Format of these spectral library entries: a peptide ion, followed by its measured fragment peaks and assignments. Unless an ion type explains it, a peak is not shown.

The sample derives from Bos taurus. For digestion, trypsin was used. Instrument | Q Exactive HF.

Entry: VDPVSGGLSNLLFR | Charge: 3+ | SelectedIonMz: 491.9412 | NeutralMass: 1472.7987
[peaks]
120.081|62.9 <immonium F>
169.134|69.9 <internal-PV-28>
173.130|16.5 <internal-LS-28>
175.119|51.5 <y1>
187.107|39.6 <a2>
197.128|34.4 <internal-PV>
201.123|20.7 <internal-LS>
202.082|28.6 <internal-SN>
215.102|37.2 <b2>
284.161|17.3 <a3>
312.152|23.4 <b3>
322.184|83.5 <y2>
435.272|100.0 <y3>
548.356|45.9 <y4>
612.297|26.2 <b7>
662.400|36.4 <y5>
732.405|22.8 <y6-17>
749.430|54.0 <y6>
1063.585|32.7 <y10>
Certainty: 99%

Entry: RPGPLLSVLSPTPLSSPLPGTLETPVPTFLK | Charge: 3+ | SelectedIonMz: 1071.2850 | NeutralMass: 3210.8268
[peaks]
256.130|8.0 <internal-PGT>
280.166|10.9 <internal-LSP-18>
298.177|11.0 <internal-LSP>
496.279|7.3 <internal-PTPLS>
510.815|10.4 <b10^2>
599.300|8.0 <internal-PGTLET>
605.366|45.1 <y5>
649.382|8.5 <b13-18^2>
658.385|7.7 <b13^2>
691.391|15.3 <y13-18^2>
700.396|70.9 <y13^2>
714.934|7.4 <b14^2>
784.455|8.0 <y7-17>
793.461|8.0 <b16-17^2>
801.486|37.0 <y7>
820.503|8.9 <b8>
902.537|25.1 <y8>
933.582|20.5 <b9>
997.560|12.9 <y19^2>
1020.621|47.1 <b10>
1031.576|16.0 <y9>
1144.648|11.2 <y10>
1190.721|10.9 <a12>
1200.701|10.3 <b12-18>
1218.722|75.5 <b12>
1302.729|9.3 <y12>
1381.771|7.7 <y13-18>
1399.785|100.0 <y13>
1428.866|19.2 <b14>
1515.884|11.6 <b15>
1584.904|8.8 <b16-18>
1602.927|28.4 <b16>
1609.926|41.7 <y15>
1696.954|8.6 <y16>
1783.974|9.2 <y17>
1813.066|32.6 <b18>
Certainty: 99%

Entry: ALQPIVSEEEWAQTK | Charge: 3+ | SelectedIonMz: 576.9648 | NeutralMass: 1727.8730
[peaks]
129.102|100.0 <y1-18>
130.086|29.7 <y1-17>
147.113|49.5 <y1>
157.134|50.5 <a2>
159.091|29.3 <immonium W>
185.129|36.5 <b2>
248.160|18.7 <y2>
313.185|26.9 <b3>
376.221|19.2 <y3>
447.259|41.6 <y4>
633.334|40.5 <y5>
891.436|23.4 <y7>
Certainty: 99%

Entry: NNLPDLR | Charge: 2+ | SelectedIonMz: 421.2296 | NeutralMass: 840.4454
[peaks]
70.066|6.4 <immonium P>
86.097|22.5 <immonium L/I>
87.056|18.2 <a1>
88.040|14.5 <immonium D>
175.119|9.2 <y1>
201.099|7.0 <a2>
212.066|23.4 <b2-17>
229.093|65.9 <b2>
250.645|12.2 <y4^2>
288.202|100.0 <y2>
325.149|5.0 <b3-17>
342.177|14.9 <b3>
403.229|10.5 <y3>
483.254|3.2 <y4-17>
500.281|64.9 <y4>
613.366|13.4 <y5>
Certainty: 99%